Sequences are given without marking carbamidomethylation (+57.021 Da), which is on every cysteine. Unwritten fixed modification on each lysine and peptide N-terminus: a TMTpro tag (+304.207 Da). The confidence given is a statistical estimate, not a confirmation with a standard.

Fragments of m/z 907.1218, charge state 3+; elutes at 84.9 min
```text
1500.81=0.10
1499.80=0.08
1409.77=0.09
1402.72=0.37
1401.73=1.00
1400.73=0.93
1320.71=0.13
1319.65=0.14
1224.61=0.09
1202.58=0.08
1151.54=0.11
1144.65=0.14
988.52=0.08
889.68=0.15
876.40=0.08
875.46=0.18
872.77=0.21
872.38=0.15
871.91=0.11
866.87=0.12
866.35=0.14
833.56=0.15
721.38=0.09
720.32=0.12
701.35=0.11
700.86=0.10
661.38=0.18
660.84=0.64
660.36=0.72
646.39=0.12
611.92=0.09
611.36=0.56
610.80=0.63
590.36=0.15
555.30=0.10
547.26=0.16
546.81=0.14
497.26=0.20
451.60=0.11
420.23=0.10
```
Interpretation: DYHICVQVPDAELGQEMLAAR (0.99)
Formula: C111[13C]7H188N30[15N]2O37S2 | Calculated monoisotopic mass: 2718.3430 Da | Precursor error: +0.2 ppm | Share of listed intensity explained: 57% | Bonds covered: 9 of 20 | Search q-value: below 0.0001 | Source protein: VWFA domain-containing protein (KY5_2810, A0A291Q8F1) | Position in protein: 301-321 | Neutral mass: 2718.344 Da
Labelled peaks: 420.23: b1, 497.26: b5 2+, 547.26: b6 2+, 555.30: a2, 610.80: b7 2+, 660.36: b8 2+, 700.86: y13 2+, 720.32: b3, 833.56: b4, 866.35: b12 2+, 875.46: y8, 876.40: y8 iso1, 988.52: y9, 1202.58: b7-H2O or b18 2+, 1319.65: b8, 1320.71: b8 iso1, 1400.73: y13, 1401.73: y13 iso1, 1499.80: y14

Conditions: Sampled organism(s): Streptomyces formicae. Recorded for this sample: material: whole-cell biomass; medium: SFM agar; time: 5 days growth. The digest was prepared with trypsin. Acquired on Orbitrap Eclipse with CID. Fragment tolerance: 0.5 m/z.